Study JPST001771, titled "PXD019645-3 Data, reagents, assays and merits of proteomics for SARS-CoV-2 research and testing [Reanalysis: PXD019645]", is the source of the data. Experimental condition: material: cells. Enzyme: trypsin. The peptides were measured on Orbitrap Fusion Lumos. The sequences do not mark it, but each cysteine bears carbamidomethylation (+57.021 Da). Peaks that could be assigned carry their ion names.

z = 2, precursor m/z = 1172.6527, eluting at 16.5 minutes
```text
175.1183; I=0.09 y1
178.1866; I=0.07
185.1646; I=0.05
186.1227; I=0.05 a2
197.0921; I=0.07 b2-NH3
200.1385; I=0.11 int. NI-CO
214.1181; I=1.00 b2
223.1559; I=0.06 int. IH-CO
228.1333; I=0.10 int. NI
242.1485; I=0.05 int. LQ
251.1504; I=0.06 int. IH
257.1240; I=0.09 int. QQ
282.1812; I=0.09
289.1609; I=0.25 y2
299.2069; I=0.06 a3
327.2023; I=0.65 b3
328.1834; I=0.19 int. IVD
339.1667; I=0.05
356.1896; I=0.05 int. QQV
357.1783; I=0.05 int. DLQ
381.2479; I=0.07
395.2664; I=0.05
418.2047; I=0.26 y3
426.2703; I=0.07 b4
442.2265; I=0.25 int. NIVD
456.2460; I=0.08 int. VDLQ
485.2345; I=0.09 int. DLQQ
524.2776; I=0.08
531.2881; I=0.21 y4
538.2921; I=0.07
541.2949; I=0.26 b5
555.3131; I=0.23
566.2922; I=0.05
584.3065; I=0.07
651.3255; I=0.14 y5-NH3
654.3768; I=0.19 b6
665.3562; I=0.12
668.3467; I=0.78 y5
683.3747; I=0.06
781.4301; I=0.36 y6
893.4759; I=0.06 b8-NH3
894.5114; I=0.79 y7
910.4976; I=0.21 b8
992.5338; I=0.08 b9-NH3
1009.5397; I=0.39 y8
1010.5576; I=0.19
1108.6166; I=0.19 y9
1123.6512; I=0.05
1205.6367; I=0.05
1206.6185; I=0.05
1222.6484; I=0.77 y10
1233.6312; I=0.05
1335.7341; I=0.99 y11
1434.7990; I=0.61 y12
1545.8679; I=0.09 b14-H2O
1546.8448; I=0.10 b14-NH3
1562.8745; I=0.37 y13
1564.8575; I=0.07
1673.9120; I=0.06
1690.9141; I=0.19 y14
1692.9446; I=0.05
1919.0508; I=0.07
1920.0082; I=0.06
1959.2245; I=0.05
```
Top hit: VNIVDLQQVINVDLIHIENR (almost certain)
Calculated mass: 2343.2910 Da; Matched intensity: 85%; Order not shown by the fragments: V1-N2